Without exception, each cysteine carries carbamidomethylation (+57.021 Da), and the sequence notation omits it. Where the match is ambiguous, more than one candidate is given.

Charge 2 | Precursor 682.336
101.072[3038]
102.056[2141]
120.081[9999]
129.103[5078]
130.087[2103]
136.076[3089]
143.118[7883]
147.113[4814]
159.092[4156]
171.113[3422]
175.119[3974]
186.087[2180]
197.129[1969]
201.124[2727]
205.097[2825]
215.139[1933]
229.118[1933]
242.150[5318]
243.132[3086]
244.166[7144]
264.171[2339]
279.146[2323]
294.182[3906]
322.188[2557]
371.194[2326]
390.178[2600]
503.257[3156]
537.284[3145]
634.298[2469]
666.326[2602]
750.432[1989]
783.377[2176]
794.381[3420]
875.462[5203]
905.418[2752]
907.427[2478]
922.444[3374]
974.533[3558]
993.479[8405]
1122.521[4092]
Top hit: AGLEAQQEGWFK [0.99]
PTMs: none | Molecular formula: C62H90N16O19 | Explained intensity: 61% | Cleavages seen: 8 of 11 | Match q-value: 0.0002
Fragment assignments: 147.113 y1 +K, 294.182 y2 +F, 537.284 y4 +GW, 666.326 y5 +E, 794.381 y6 +Q, 922.444 y7 +Q, 993.479 y8 +A, 1122.521 y9 +E, 242.150 b3 +AGL, 371.194 b4 +E, 129.103 y1-H2O, 130.087 y1-NH3, 905.418 y7-NH3, 101.072 a2, 143.118 internal GL-CO, 171.113 internal GL, 215.139 internal LE-CO, 243.132 internal LE, 102.056 immonium E, 120.081 immonium F, 159.092 immonium W

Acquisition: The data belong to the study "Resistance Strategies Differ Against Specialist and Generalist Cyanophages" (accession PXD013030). Protease for the digest: trypsin. Precursors were fragmented using HCD; instrument: Q Exactive.